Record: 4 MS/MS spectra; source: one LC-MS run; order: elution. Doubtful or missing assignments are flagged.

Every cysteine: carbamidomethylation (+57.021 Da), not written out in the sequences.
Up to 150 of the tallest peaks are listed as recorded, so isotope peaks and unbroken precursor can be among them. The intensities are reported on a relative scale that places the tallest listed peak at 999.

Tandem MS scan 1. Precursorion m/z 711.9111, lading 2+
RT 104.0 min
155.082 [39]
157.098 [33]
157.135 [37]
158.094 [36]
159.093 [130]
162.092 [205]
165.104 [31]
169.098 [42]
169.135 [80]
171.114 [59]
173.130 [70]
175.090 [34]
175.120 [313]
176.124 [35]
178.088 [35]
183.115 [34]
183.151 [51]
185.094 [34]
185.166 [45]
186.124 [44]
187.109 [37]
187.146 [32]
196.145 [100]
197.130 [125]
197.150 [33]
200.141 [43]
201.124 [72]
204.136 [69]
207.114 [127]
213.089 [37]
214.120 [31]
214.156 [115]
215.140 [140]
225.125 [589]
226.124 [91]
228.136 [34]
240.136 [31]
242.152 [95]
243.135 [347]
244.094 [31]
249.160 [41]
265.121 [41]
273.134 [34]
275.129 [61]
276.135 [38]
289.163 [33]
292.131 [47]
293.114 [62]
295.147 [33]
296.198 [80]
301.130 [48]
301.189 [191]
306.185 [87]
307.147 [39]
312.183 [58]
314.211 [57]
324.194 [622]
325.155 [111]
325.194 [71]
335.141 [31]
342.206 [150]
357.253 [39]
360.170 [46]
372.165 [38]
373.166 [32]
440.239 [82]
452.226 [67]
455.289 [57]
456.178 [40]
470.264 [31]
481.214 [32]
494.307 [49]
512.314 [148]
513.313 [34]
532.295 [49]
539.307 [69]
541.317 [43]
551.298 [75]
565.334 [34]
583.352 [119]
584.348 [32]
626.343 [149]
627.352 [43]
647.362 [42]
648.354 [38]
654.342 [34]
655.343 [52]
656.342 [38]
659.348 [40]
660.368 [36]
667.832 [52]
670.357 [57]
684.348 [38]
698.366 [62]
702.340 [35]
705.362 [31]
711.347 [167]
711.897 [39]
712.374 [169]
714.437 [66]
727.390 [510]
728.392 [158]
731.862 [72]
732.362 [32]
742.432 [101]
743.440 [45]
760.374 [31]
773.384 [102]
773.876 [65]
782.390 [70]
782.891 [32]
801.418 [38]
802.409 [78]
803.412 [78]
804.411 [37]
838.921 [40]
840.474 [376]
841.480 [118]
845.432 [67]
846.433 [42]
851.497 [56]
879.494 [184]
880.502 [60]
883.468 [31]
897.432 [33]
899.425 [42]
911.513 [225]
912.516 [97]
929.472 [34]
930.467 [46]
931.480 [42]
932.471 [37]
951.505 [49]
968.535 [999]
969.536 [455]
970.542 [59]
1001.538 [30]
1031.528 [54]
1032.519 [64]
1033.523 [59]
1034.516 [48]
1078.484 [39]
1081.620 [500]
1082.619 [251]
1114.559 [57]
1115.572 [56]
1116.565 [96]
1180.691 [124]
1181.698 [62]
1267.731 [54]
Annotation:
175.120 y_1+ +R
312.183 y_2+ +H
440.239 y_3+ +Q
539.307 y_4+ +V
626.343 y_5+ +S
727.390 y_6+ +T
840.474 y_7+ +I
911.513 y_8+ +A
968.535 y_9+ +G
1081.620 y_10+ +L
541.317 y_10++
1180.691 y_11+ +V
1267.731 y_12+ +S
243.135 b_2+ +[Acetyl]-LS
342.206 b_3+ +V
455.289 b_4+ +L
512.314 b_5+ +G
583.352 b_6+ +A
158.094 y_1-NH3+
951.505 y_9-NH3+
225.125 b_2-H2O+
324.194 b_3-H2O+
494.307 b_5-H2O+
565.334 b_6-H2O+
215.140 a_2+
314.211 a_3+
169.098 int SV-H2O
171.114 int LG
187.109 int SV
200.141 int VQ-CO
228.136 int VQ
242.152 int LGA
452.226 int SVQH
176.124 y_1+ M+1
513.313 b_5+ M+1
627.352 y_5+ M+1
728.392 y_6+ M+1
841.480 y_7+ M+1
912.516 y_8+ M+1
969.536 y_9+ M+1
970.542 y_9+ M+2
1082.619 y_10+ M+1
1181.698 y_11+ M+1
Potential peptides:
#1 [Acetyl]-LSVLGAITSVQHR	0.90
Theoretical neutral mass: 1421.7991 Da
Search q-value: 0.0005
From protein: Eukaryotic peptide chain release factor subunit 1 (692937, Q2F5R7)

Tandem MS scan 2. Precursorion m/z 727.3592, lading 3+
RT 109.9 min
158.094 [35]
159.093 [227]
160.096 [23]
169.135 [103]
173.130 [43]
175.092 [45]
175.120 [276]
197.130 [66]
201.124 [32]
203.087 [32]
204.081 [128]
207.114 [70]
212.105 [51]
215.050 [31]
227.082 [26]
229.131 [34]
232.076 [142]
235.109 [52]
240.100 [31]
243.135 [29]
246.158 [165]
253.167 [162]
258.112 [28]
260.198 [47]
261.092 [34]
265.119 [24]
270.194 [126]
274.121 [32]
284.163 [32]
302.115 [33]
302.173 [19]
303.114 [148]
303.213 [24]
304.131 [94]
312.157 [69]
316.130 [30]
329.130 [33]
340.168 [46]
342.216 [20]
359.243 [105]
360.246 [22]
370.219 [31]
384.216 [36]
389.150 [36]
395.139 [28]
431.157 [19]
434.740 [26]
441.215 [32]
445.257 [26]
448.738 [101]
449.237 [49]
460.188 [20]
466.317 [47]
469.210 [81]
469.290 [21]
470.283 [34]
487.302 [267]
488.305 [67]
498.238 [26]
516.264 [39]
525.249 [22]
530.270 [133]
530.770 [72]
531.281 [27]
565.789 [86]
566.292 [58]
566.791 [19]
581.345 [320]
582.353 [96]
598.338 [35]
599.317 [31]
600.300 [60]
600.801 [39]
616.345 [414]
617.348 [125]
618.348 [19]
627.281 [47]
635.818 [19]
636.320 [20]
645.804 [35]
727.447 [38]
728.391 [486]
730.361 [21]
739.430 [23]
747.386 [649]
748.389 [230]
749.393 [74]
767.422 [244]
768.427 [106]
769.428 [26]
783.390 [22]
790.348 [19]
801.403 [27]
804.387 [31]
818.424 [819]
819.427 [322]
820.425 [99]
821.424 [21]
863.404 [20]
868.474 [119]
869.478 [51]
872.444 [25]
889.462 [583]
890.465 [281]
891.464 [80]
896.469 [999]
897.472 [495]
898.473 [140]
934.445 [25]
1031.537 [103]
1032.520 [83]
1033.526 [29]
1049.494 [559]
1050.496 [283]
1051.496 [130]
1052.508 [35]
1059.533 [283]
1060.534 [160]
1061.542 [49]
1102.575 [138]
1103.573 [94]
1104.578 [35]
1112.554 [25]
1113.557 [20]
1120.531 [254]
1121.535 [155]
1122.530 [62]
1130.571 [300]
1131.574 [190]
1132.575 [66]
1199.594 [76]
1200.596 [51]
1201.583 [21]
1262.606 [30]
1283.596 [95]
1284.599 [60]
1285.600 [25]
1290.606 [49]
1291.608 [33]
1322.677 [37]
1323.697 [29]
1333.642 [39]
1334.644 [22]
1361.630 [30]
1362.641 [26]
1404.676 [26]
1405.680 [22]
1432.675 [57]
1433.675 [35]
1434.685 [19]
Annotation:
175.120 y_1+ +R
246.158 y_2+ +A
359.243 y_3+ +L
487.302 y_4+ +Q
616.345 y_5+ +E
747.386 y_6+ +M
818.424 y_7+ +A
889.462 y_8+ +A
1049.494 y_9+ +C
525.249 y_9++
1120.531 y_10+ +A
1283.596 y_11+ +Y
270.194 b_2+ +LR
466.317 b_4+ +PV
581.345 b_5+ +D
767.422 b_6+ +W
384.216 b_6++
896.469 b_7+ +E
448.738 b_7++
1059.533 b_8+ +Y
530.270 b_8++
1130.571 b_9+ +A
565.789 b_9++
1290.606 b_10+ +C
645.804 b_10++
1361.630 b_11+ +A
1432.675 b_12+ +A
158.094 y_1-NH3+
229.131 y_2-NH3+
342.216 y_3-NH3+
469.290 y_4-H2O+
598.338 y_5-H2O+
599.317 y_5-NH3+
730.361 y_6-NH3+
801.403 y_7-NH3+
253.167 b_2-NH3+
1112.554 b_9-H2O+
739.430 a_6+
868.474 a_7+
1031.537 a_8+
1102.575 a_9+
1262.606 a_10+
1333.642 a_11+
1404.676 a_12+
169.135 int PV-CO
175.092 int AM-CO
197.130 int PV
203.087 int AM
204.081 int AC-CO
207.114 int YA-CO
232.076 int AC
235.109 int YA
240.100 int EQ-H2O
258.112 int EQ
261.092 int ME
274.121 int AAM
302.115 int DW
303.114 int ACA
312.157 int PVD
316.130 int WE
389.150 int MEQ
395.139 int YAC
431.157 int DWE
460.188 int AMEQ
498.238 int PVDW
627.281 int PVDWE
790.348 int PVDWEY
159.093 imm(W)
160.096 imm(W) M+1
360.246 y_3+ M+1
449.237 b_7++ M+1
488.305 y_4+ M+1
530.770 b_8++ M+1
566.292 b_9++ M+1
566.791 b_9++ M+2
582.353 b_5+ M+1
617.348 y_5+ M+1
618.348 y_5+ M+2
748.389 y_6+ M+1
749.393 y_6+ M+2
768.427 b_6+ M+1
769.428 b_6+ M+2
819.427 y_7+ M+1
820.425 y_7+ M+2
821.424 y_7+ M+3
869.478 a_7+ M+1
890.465 y_8+ M+1
891.464 y_8+ M+2
897.472 b_7+ M+1
898.473 b_7+ M+2
1050.496 y_9+ M+1
1051.496 y_9+ M+2
1052.508 y_9+ M+3
1060.534 b_8+ M+1
1061.542 b_8+ M+2
1103.573 a_9+ M+1
1104.578 a_9+ M+2
1113.557 b_9-H2O+ M+1
1121.535 y_10+ M+1
1122.530 y_10+ M+2
1131.574 b_9+ M+1
1132.575 b_9+ M+2
1284.599 y_11+ M+1
1285.600 y_11+ M+2
1291.608 b_10+ M+1
1334.644 a_11+ M+1
1362.641 b_11+ M+1
1405.680 a_12+ M+1
1433.675 b_12+ M+1
1434.685 b_12+ M+2
Potential peptides:
#1 LRPVDWEYACAAMEQLAR picked at isotope +1	0.99
Theoretical neutral mass: 2178.0350 Da
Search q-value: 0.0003
From protein: Ecdysteroid 22-phosphate (eck, Q0PCR8)

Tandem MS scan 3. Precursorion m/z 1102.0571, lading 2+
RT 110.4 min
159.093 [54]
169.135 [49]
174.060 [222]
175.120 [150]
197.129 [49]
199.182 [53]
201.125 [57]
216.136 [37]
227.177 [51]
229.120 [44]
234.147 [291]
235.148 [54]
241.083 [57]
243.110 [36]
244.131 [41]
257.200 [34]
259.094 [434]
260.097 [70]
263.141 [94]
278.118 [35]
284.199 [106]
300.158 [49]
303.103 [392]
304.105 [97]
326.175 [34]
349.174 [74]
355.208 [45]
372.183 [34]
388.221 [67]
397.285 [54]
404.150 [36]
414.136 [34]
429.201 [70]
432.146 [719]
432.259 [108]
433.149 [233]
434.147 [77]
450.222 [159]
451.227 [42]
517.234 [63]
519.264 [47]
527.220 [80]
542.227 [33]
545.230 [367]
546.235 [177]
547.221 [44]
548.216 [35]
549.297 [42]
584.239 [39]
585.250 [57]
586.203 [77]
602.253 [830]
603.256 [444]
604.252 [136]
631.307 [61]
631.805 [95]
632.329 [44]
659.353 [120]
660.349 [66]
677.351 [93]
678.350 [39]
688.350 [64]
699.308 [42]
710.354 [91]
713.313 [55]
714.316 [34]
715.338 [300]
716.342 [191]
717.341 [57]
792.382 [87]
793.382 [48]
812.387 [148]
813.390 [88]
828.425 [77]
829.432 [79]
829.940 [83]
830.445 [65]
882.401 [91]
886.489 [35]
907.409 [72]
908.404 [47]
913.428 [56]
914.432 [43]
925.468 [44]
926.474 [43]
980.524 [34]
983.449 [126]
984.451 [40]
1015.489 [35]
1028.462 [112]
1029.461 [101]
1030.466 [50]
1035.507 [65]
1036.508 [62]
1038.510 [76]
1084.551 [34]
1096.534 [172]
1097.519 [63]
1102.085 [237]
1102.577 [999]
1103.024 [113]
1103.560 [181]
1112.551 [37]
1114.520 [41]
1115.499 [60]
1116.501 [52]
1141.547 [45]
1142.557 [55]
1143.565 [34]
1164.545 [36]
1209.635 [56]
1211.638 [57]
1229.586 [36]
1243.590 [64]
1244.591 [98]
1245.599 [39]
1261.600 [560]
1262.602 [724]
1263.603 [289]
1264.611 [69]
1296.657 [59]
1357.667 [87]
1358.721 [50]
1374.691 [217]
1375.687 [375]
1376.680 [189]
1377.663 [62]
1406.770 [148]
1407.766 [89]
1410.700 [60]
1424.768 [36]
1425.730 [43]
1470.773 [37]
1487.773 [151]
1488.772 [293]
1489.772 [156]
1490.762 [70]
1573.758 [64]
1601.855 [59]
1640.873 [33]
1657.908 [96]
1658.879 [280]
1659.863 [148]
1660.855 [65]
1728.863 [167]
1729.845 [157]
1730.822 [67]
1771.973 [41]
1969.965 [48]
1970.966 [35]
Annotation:
234.147 y_2+ +SK
349.174 y_3+ +D
450.222 y_4+ +T
549.297 y_5+ +V
677.351 y_6+ +Q
792.382 y_7+ +D
907.409 y_8+ +D
1035.507 y_9+ +K
1164.545 y_10+ +E
1261.600 y_11+ +P
631.307 y_11++
1374.691 y_12+ +L
1487.773 y_13+ +I
829.432 y_15++ +GI
1969.965 b_17+
216.136 y_2-H2O+
659.353 y_6-H2O+
1243.590 y_11-H2O+
1244.591 y_11-NH3+
1357.667 y_12-NH3+
1640.873 y_15-NH3+
235.148 y_2+ M+1
451.227 y_4+ M+1
631.805 y_11++ M+1
678.350 y_6+ M+1
793.382 y_7+ M+1
829.940 y_15++ M+1
830.445 y_15++ M+2
908.404 y_8+ M+1
1036.508 y_9+ M+1
1245.599 y_11-NH3+ M+1
1262.602 y_11+ M+1
1263.603 y_11+ M+2
1264.611 y_11+ M+3
1970.966 b_17+ M+1
Potential peptides:
#1 [Carbamyl]-MEEIGIILPEKDDQVTDSK	0.55

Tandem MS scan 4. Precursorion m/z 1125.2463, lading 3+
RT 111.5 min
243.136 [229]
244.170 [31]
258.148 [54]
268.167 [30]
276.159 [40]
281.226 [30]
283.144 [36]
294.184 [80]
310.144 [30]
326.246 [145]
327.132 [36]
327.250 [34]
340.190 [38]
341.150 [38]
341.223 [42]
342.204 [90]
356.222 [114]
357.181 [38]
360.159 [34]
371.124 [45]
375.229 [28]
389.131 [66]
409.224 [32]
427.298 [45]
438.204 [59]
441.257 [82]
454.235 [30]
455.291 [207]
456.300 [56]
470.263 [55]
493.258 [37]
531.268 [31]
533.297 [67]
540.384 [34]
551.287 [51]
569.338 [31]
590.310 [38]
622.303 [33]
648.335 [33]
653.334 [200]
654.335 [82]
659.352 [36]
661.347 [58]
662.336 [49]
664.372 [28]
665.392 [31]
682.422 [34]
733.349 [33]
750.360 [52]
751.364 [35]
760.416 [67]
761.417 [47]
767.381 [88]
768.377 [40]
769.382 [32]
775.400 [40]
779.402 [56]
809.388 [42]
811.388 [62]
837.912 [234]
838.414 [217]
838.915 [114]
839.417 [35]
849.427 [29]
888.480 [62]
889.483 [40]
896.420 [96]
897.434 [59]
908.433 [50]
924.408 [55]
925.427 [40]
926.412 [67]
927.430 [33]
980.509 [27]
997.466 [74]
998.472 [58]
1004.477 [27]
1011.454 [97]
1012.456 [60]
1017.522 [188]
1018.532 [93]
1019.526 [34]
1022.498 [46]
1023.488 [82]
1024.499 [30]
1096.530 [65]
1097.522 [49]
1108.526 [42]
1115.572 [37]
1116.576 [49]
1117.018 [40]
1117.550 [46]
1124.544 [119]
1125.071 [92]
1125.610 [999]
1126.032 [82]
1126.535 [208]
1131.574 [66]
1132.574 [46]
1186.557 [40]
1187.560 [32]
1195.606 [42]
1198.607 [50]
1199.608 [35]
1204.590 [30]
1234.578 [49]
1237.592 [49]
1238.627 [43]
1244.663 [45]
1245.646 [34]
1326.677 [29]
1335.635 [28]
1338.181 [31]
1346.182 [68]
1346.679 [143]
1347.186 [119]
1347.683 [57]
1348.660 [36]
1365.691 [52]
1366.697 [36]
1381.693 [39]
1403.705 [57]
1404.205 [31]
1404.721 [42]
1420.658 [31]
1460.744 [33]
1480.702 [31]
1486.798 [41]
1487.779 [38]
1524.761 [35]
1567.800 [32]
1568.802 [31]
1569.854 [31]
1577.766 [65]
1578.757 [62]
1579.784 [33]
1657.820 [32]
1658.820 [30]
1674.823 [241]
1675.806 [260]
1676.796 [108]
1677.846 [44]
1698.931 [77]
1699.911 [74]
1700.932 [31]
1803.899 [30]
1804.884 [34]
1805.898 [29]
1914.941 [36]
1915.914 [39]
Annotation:
294.184 y_2+ +FK
441.257 y_3+ +F
653.334 y_5+ +PD
767.381 y_6+ +N
896.420 y_7+ +E
1011.454 y_8+ +D
1365.691 y_11+ +QIL
1480.702 y_12+ +D
1577.766 y_13+ +P
1674.823 y_14+ +P
837.912 y_14++
1346.182 y_24++
326.246 b_3+ +LVL
455.291 b_4+ +E
682.422 b_6+ +LN
1698.931 b_16+
750.360 y_6-NH3+
1348.660 y_11-NH3+
1657.820 y_14-NH3+
665.392 b_6-NH3+
1116.576 b_21-NH3++
427.298 a_4+
268.167 int PAV
283.144 int NPA
310.144 int PPD
327.132 int NPD
341.150 int PDQ
342.204 int VLE
356.222 int LEL
357.181 int ELN
360.159 int PDF
438.204 int PPDQ
454.235 int ELNP
470.263 int LELN
551.287 int PPDQI
590.310 int PAVQGH
664.372 int PPDQIL
327.250 b_3+ M+1
654.335 y_5+ M+1
751.364 y_6-NH3+ M+1
838.414 y_14++ M+1
838.915 y_14++ M+2
839.417 y_14++ M+3
1012.456 y_8+ M+1
1346.679 y_24++ M+1
1347.186 y_24++ M+2
1347.683 y_24++ M+3
1366.697 y_11+ M+1
1578.757 y_13+ M+1
1658.820 y_14-NH3+ M+1
Potential peptides:
#1 LVLELNPAVQGHAVQEPPDQILDENPDFFK picked at isotope +1	0.40
#2 LVLELNPAVQGHAVQ[Deamidated]EPPDQILDENPDFFK	0.30
#3 LVLELNPAVQ[Deamidated]GHAVQEPPDQILDENPDFFK	0.25
The extra dalton could be deamidation or an isotope peak.
From protein: NEDD8-activating enzyme E1 regulatory subunit (101736100, A0A8R2ANG8)

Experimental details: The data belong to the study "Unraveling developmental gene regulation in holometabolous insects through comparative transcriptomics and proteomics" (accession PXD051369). Sample source (organism): Bombyx mori. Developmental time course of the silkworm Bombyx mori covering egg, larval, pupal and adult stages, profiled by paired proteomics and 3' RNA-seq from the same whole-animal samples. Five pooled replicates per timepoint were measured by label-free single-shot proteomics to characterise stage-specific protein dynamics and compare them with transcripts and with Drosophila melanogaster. Sample details: material: whole animal; time: egg, freshly laid (white); stage: egg. Proteins were subjected to digestion with trypsin. Spectra were acquired by HCD fragmentation; the instrument was Orbitrap Exploris 480.